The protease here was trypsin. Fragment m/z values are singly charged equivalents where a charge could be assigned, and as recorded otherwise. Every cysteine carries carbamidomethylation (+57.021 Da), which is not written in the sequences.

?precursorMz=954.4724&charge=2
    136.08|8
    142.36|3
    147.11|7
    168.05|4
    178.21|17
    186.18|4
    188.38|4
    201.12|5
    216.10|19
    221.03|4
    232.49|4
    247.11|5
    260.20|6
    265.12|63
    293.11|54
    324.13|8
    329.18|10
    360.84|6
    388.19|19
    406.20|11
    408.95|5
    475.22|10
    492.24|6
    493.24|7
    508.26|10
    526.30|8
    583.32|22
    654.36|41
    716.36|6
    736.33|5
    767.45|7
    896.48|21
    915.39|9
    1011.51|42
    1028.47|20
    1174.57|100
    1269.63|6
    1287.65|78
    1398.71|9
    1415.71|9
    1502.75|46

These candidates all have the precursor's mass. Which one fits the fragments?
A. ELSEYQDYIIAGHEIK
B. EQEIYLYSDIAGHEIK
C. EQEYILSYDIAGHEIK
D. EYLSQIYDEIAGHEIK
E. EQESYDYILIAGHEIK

The peptide is EYLSQIYDEIAGHEIK (D). b and y ions matched to peaks: 6 for A, 6 for B, 6 for C, 15 for D and 6 for E.

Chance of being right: 0.99
Labelled peaks:
ion	m/z
y1	147.11
y2	260.20
y4	526.30
y5	583.32
y6	654.36
y7	767.45
y8	896.48
y9	1011.51
y10	1174.57
y11	1287.65
y12	1415.71
y13	1502.75
b2	293.11
b3	406.20
b4	493.24
y11-H2O	1269.63
y12-NH3	1398.71
b3-H2O	388.19
b4-H2O	475.22
b6-H2O	716.36
a2	265.12
internal LS	201.12
internal SQ	216.10
internal GHE	324.13
internal LSQ	329.18
internal YLSQ	492.24
immonium Y	136.08